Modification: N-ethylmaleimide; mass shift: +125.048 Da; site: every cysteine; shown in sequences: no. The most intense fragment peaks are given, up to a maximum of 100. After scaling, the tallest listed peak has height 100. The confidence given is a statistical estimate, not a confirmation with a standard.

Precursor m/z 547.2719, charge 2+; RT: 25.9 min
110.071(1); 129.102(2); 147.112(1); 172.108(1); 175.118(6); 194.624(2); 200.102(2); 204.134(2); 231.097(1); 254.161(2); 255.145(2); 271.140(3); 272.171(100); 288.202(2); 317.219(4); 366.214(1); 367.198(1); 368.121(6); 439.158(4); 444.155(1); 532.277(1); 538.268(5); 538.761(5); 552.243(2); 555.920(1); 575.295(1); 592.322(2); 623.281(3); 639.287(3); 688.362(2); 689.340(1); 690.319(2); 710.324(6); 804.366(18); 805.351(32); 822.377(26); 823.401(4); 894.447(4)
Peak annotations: 110.07 immonium H, 172.11 a2, 175.12 y1, 200.10 b2, 254.16 y2-H2O, 255.15 y2-NH3, 271.14 b3, 272.17 y2, 366.21 b4-H2O, 367.20 b4-NH3, 368.12 int. HDD, 439.16 int. AHDD, 538.27 prec-H2O++, 538.76 prec-NH3++, 575.30 b6-NH3, 592.32 b6, 639.29 y5, 689.34 b7-H2O, 690.32 b7-NH3, 710.32 y6, 804.37 b8-H2O, 805.35 b8-NH3, 822.38 b8, 823.40 y7, 894.45 y8
Sequences that fit:
- QAALAHDDPR: 0.99
Modifications: none
Matched intensity: 91%
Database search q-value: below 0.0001
From protein: BY PROTMAP: gi|647401714|emb|CDR48069.1| RHTO0S16e00606g1_1 [Rhodosporidium toruloides] (FGENESH: predicted gene_9.131, A0A0K3CGU6)
Protein's organism: Rhodotorula toruloides
Cleavage: one end was not made by the enzyme
Stretches of unproven order: Q1-A2

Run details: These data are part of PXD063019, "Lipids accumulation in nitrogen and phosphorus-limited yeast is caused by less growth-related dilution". Species listed for the study: Yarrowia lipolytica and Rhodotorula toruloides. Sample conditions: strain: IFO0880; material: cells; method: label-free data-dependent acquisition, Orbitrap Fusion Lumos. Proteins were cut into peptides with trypsin. The method of fragmentation was HCD.